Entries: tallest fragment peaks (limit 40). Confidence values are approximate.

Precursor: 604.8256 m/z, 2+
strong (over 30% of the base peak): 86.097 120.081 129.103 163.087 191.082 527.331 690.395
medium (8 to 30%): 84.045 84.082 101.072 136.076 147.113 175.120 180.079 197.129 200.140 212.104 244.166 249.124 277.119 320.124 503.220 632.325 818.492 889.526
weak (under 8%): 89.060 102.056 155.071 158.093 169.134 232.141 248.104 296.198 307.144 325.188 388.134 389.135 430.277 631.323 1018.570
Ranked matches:
* (carb)-FEAKYPVVGR [90%]
Modified residues: carbamylation on the N-terminus
Elemental formula: C56H85N15O15
Monoisotopic mass: 1207.6350 Da
Precursor error: +1.4 ppm
Share of listed intensity explained: 65%
Bonds covered: 8 of 9
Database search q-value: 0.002
Taxon: Arabidopsis thaliana
Measured neutral mass: 1207.637 Da
Peaks accounted for:
- Imm-E-H2O, 84.045
- Imm-K-NH3, 84.082
- Imm-E, 102.056
- Imm-F, 120.081
- Imm-Y, 136.076
- y1-NH3, 158.093
- a1, 163.087
- internal PV-CO, 169.134
- y1, 175.120
- b1, 191.082
- internal PV, 197.129
- internal AK, 200.140
- y2, 232.141
- internal PVV, 296.198
- b2, 320.124
- y4, 430.277
- y5, 527.331
- y6, 690.395
- y7, 818.492
- y8, 889.526
- y9, 1018.570

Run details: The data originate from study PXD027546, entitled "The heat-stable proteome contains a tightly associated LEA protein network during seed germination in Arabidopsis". The sample material stems from Arabidopsis thaliana. Experimental condition: strain: Col-0; genotype: wild type; extract: heat-stable protein fraction. Protein cleavage by trypsin. Mass spectrometer: Q Exactive HF. Fragmentation method: HCD.